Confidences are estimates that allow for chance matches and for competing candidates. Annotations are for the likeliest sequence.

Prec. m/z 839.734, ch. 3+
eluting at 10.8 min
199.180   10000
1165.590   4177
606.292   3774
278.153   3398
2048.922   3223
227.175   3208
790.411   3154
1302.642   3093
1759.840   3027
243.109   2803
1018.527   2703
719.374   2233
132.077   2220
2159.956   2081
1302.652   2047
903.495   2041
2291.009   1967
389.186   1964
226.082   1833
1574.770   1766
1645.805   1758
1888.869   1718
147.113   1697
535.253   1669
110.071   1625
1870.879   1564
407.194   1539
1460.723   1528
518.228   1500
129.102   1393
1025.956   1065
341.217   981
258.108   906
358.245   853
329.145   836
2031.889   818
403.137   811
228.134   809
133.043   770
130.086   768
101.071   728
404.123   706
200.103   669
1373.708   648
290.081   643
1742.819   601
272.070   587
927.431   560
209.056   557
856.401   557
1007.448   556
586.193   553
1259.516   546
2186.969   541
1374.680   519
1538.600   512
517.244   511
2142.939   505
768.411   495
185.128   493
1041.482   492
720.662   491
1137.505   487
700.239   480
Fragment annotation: 101.071: Q immonium, 110.071: H immonium, 129.102: y1-H2O, 130.086: y1-NH3, 133.043: C(cam) immonium, 147.113: y1, 185.128: int. IA, 199.180: a2, 200.103: int. AQ, 227.175: b2, 228.134: int. IN, 243.109: int. NQ, 258.108: int. QE, 272.070: int. C(+57.02)E-H2O, 278.153: y2, 290.081: int. C(+57.02)E, 329.145: int. AQE, 341.217: b3, 389.186: y3-H2O, 403.137: int. NQC(+57.02), 404.123: int. C(+57.02)EN, 407.194: y3, 517.244: y4-H2O, 518.228: y4-NH3, 535.253: y4, 606.292: y5, 719.374: y6, 790.411: y7, 903.495: y8, 1018.527: y9, 1137.505: y20-NH3 2+, 1165.590: y10, 1302.652: y11, 1460.723: y13, 1574.770: y14, 1645.805: y15, 1742.819: y16-NH3, 1759.840: y16, 1870.879: y17-H2O, 1888.869: y17, 2031.889: y18-NH3, 2048.922: y18, 2159.956: y19-NH3, 2291.009: y20
Candidate: IINQC(+57.02)ENANSAHFDIALAQEMK (99%)
Modifications: carbamidomethylation on C5; Elemental formula: C106H169N31O36S2; Share of listed intensity explained: 83%; Bonds covered: 19 of 21; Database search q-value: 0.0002; Precursor neutral mass: 2516.180 Da; Order taken from the database: S10-A11

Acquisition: The data also served to build spectral libraries for DIA and PRM assays of SARS-CoV-2 proteins. Cleavage enzyme: trypsin. Acquisition was done on Orbitrap Fusion Lumos.